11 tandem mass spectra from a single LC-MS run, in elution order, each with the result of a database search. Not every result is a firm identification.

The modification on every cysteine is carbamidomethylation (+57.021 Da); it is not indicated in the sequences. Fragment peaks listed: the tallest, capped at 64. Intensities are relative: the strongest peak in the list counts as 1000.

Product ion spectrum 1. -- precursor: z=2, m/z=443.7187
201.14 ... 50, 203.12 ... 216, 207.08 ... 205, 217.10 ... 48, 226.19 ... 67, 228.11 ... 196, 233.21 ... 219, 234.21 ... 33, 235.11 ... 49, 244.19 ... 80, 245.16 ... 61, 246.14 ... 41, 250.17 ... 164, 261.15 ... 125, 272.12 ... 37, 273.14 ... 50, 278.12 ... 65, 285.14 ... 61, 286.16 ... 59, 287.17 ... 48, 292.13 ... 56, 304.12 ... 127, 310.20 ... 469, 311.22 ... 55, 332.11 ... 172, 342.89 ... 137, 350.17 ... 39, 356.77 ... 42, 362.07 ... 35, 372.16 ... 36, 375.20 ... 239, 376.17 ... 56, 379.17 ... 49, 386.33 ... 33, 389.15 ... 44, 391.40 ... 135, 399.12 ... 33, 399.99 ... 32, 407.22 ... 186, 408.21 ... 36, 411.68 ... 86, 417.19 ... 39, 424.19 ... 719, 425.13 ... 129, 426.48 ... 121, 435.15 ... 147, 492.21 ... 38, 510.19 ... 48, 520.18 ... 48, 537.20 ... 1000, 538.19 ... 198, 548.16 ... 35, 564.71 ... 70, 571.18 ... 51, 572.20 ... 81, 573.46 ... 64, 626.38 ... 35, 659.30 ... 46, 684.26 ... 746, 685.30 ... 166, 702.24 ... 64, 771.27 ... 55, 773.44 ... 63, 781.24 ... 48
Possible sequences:
#1 DSFINYK (confidence 90%)
Modifications: none
Calculated mass: 885.4232 Da
Source protein: Aminoglycoside 6-adenylyltransferase (aadK, P17585)
Protein positions: 128-134
Taxon: Bacillus subtilis
Ion assignments: b2 at 203.12, y2-H2O at 292.13, y2 at 310.20, b3-H2O at 332.11, y5++ at 342.89, b3 at 350.17, y3-NH3 at 407.22, y3-NH3 13C at 408.21, y3 at 424.19, y3 13C at 425.13, y4 at 537.20, y4 13C at 538.19, y5 at 684.26, y5 13C at 685.30

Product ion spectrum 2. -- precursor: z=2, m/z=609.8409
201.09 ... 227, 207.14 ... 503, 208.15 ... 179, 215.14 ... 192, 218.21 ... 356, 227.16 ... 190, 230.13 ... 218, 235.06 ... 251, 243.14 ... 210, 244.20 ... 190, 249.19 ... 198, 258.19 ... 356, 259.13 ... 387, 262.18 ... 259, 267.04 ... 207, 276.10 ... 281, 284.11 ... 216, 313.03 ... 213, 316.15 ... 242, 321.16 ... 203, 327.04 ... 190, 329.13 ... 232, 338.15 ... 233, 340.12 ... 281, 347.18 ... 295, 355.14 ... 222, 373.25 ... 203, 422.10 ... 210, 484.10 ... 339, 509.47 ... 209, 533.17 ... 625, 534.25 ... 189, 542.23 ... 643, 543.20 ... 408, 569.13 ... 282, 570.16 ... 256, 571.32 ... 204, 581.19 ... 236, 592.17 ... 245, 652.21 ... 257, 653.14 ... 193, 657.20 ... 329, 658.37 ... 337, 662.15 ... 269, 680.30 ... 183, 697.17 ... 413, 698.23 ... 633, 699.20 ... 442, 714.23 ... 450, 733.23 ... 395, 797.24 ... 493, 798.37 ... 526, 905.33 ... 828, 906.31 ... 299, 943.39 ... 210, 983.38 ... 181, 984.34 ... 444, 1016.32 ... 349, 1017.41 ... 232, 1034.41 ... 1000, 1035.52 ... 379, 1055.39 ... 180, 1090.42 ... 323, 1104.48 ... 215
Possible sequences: unknown

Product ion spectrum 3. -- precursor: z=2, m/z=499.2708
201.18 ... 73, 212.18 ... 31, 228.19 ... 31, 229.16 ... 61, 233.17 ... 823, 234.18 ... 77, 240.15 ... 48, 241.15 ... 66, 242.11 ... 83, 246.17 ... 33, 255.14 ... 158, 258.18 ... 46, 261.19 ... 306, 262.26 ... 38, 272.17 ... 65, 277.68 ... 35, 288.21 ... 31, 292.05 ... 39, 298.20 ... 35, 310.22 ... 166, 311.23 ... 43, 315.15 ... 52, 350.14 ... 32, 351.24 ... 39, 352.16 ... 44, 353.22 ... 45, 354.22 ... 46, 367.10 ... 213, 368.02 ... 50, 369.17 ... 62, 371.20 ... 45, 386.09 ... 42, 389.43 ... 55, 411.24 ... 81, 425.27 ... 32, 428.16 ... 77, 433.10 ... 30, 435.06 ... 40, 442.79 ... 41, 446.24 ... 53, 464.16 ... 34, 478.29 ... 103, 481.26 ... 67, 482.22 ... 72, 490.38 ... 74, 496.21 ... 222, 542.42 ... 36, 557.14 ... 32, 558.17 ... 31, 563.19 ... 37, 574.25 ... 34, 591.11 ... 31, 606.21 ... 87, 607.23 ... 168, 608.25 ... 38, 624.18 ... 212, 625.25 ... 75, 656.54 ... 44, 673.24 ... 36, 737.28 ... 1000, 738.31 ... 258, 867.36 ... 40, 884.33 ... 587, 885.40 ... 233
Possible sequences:
#1 IFLQEGYK (confidence 95%)
Modifications: none
Calculated mass: 996.5280 Da
Source protein: Polyketide synthase PksL (pksL, Q05470)
Protein positions: 2964-2971
Taxon: Bacillus subtilis
Ion assignments: a2 at 233.17, b2 at 261.19, y2-H2O at 292.05, y2 at 310.22, y3-NH3 at 350.14, y3 at 367.10, y3 13C at 368.02, y4 at 496.21, y5-H2O at 606.21, y5-NH3 at 607.23, y5-NH3 13C at 608.25, y5 at 624.18, y5 13C at 625.25, y6 at 737.28, y6 13C at 738.31, y7-NH3 at 867.36, y7 at 884.33, y7 13C at 885.40

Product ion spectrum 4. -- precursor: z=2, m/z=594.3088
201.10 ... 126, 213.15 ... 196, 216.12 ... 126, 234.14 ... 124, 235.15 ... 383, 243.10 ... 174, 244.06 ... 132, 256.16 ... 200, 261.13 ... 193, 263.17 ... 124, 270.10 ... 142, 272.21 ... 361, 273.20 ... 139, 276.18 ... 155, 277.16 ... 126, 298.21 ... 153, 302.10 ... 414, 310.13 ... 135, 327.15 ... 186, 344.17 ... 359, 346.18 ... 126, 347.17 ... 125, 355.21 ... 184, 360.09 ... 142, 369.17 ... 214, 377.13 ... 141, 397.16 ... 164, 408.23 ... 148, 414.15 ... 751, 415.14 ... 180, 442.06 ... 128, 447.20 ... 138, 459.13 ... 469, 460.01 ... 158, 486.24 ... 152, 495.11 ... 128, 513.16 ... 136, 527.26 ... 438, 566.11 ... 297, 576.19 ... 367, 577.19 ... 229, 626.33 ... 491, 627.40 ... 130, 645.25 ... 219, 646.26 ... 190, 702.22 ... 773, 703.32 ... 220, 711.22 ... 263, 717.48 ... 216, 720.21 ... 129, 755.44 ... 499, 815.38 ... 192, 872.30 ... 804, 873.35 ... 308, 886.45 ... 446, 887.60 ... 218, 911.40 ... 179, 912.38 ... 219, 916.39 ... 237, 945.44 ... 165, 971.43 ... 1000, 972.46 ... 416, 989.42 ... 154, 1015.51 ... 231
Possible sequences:
#1 TAEMEVLPAAR (confidence 95%)
Modifications: none
Calculated mass: 1186.6016 Da
Source protein: Uncharacterized oxidoreductase YrpG (yrpG, O05408)
Protein positions: 195-205
Taxon: Bacillus subtilis
Ion assignments: b3 at 302.10, y4-NH3 at 397.16, y4 at 414.15, y5 at 527.26, y6 at 626.33, y6 13C at 627.40, y7 at 755.44, y8 at 886.45, y8 13C at 887.60, y9 at 1015.51

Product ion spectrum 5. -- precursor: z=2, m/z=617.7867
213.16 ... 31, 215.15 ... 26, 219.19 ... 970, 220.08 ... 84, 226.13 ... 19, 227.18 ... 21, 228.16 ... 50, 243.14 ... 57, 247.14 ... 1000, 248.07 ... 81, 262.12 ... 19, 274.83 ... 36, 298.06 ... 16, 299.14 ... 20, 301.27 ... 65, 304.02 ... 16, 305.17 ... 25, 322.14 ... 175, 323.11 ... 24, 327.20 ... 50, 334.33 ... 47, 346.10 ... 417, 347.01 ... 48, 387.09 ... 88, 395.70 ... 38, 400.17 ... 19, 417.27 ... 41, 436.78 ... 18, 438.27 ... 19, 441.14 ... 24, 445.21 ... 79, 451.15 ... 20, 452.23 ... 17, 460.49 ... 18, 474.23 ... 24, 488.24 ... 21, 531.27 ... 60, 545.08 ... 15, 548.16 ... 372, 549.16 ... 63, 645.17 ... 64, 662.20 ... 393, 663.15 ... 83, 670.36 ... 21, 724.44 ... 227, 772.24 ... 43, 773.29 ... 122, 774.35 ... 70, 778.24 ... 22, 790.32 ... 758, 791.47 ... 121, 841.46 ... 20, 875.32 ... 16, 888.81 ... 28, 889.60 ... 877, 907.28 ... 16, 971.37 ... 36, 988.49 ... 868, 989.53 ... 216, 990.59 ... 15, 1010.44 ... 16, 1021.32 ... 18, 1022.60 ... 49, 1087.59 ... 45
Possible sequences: unidentified

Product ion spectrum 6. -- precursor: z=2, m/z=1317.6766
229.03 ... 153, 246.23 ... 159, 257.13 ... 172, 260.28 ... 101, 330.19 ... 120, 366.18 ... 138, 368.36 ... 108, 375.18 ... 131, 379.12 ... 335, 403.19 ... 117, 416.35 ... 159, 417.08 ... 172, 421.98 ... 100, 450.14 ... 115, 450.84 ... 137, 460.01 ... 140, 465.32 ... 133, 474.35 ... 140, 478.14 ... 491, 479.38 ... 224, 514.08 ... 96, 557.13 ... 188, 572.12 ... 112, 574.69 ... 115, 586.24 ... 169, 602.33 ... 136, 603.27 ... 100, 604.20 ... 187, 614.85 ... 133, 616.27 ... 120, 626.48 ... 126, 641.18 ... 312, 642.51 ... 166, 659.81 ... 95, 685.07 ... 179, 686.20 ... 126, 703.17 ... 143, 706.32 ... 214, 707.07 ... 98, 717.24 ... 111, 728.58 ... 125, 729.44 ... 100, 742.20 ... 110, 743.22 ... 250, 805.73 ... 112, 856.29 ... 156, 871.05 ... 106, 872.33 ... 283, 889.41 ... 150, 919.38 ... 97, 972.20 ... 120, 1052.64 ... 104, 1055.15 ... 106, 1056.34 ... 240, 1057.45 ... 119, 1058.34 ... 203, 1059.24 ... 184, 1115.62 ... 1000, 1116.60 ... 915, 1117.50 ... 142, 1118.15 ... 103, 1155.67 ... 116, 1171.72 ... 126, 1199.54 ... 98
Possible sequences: unknown

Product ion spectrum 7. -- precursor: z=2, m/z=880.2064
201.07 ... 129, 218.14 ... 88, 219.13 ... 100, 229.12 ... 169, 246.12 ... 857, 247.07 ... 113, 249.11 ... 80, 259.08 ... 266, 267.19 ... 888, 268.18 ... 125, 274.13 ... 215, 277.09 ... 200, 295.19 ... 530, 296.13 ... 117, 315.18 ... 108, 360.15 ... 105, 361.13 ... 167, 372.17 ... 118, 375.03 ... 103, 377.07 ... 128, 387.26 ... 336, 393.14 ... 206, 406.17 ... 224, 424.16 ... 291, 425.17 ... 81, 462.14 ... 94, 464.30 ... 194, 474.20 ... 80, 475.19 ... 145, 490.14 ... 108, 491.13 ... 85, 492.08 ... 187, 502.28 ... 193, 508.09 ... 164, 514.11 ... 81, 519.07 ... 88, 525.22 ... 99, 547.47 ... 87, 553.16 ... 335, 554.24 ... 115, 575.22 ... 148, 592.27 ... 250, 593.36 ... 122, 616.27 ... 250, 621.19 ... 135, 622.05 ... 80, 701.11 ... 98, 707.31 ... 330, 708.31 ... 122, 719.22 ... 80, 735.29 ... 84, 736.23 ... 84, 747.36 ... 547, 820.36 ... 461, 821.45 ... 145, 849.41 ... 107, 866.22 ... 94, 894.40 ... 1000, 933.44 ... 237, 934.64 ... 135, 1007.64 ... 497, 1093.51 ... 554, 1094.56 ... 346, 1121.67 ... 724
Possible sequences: unidentified

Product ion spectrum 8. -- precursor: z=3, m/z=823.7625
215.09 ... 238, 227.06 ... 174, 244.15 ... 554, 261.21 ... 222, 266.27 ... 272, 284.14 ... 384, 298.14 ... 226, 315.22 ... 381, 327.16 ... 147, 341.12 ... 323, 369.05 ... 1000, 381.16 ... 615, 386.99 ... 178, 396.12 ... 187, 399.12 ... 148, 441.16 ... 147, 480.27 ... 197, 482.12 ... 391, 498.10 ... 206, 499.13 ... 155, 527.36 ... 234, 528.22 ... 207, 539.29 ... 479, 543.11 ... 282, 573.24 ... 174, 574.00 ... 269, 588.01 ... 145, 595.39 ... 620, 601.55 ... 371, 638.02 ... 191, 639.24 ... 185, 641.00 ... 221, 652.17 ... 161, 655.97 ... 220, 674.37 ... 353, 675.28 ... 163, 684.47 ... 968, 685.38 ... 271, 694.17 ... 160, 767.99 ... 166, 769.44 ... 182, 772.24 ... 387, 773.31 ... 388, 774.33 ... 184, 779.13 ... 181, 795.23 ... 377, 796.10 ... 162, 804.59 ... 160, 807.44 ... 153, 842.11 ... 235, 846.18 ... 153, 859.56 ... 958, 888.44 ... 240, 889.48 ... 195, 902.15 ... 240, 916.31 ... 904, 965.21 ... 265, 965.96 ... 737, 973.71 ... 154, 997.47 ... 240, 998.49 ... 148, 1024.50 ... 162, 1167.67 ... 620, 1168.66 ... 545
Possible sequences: unknown

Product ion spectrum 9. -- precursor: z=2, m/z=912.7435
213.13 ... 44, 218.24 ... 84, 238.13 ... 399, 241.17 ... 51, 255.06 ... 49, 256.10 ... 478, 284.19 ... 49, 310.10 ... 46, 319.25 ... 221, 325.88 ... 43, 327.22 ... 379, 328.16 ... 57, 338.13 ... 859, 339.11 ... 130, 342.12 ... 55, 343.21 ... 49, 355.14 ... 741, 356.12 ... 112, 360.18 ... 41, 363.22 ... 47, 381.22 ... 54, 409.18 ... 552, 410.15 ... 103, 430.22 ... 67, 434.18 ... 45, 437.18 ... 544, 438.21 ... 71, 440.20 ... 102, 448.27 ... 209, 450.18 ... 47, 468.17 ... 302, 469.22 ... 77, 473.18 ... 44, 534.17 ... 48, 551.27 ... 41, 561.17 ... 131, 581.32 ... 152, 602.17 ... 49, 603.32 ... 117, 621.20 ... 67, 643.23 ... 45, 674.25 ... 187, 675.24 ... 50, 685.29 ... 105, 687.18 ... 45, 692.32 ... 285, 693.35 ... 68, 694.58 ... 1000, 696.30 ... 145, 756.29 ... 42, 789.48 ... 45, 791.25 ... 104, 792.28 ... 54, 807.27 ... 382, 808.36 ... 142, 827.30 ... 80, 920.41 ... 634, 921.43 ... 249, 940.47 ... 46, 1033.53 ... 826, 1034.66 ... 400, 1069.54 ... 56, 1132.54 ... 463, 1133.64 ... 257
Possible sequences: no confident match

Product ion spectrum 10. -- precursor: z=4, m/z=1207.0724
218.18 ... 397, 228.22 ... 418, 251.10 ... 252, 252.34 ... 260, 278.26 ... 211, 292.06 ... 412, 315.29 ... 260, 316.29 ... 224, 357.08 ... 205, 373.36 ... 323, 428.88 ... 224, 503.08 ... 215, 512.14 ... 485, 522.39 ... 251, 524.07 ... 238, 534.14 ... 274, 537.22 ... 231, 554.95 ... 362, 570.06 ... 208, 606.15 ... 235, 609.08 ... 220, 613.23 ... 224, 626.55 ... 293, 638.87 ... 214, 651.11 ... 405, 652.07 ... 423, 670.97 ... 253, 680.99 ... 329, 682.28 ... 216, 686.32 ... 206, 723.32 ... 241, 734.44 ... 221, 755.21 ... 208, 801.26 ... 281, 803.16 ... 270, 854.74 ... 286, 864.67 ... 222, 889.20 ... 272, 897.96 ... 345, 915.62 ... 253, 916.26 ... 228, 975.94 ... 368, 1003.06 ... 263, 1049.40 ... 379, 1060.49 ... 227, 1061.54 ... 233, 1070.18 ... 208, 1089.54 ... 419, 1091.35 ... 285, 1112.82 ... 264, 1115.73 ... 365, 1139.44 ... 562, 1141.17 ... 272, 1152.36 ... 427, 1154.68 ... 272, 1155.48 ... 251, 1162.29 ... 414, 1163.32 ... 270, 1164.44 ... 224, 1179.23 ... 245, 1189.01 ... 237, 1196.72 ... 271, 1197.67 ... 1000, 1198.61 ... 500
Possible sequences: unidentified

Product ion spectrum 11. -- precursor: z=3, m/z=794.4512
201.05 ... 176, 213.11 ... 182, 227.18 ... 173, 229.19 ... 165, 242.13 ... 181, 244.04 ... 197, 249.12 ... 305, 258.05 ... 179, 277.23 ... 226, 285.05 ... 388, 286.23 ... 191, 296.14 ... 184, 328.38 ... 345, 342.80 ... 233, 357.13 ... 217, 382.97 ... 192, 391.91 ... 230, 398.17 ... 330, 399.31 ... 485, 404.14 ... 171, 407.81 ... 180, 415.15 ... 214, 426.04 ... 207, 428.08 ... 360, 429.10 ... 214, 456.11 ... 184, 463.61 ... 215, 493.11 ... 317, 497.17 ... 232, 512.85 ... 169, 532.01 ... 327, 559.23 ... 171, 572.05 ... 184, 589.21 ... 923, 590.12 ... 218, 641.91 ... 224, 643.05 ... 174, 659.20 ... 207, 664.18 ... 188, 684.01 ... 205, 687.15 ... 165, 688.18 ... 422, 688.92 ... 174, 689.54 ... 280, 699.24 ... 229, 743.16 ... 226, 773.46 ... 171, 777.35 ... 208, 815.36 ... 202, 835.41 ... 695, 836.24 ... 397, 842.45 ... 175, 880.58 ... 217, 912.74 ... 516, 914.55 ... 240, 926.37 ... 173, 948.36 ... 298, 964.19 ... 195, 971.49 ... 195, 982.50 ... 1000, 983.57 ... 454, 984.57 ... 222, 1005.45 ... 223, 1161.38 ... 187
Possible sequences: not identified

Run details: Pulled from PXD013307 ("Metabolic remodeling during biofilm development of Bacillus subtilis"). Organism of origin: Bacillus subtilis subsp. subtilis NCIB 3610 = ATCC 6051 = DSM 10. Recorded for this sample: strain: NCIB 3610; material: pellicle biofilm cells; time: 28 h. The protein sample was treated with trypsin for digestion. These are HCD spectra. The fragment scans are low resolution (about ±0.5 m/z).